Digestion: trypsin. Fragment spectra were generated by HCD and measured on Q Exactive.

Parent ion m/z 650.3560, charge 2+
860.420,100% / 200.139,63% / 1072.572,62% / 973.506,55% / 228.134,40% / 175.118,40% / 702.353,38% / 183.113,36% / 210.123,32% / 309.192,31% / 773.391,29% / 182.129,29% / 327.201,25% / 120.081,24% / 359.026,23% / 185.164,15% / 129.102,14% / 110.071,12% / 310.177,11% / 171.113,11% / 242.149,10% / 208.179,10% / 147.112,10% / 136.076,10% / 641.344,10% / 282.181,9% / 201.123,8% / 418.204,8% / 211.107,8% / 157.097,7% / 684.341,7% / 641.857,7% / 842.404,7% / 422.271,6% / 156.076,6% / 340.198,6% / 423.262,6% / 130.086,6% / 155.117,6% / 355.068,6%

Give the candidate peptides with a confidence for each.
QVVISAGLNAGDR
Assignment confidence: 99%

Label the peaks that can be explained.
{"y1": 175.118, "y4": 418.204, "y7": 702.353, "y8": 773.391, "y9": 860.420, "y10": 973.506, "y11": 1072.572, "b2": 228.134, "b3": 327.201, "y7-18": 684.341, "y9-18": 842.404, "b2-18": 210.123, "b2-17": 211.107, "b3-18": 309.192, "b3-17": 310.177, "b4-18": 422.271, "b4-17": 423.262, "a2": 200.139, "parent-18^2+": 641.344, "int GL": 171.113, "int IS-18": 183.113, "int IS": 201.123, "int AGL": 242.149}

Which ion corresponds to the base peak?
m/z: 860.420 | Ion: y9 | Description: the last 9 residues (SAGLNAGDR), charge 1+

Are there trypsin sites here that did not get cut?
No missed cleavages.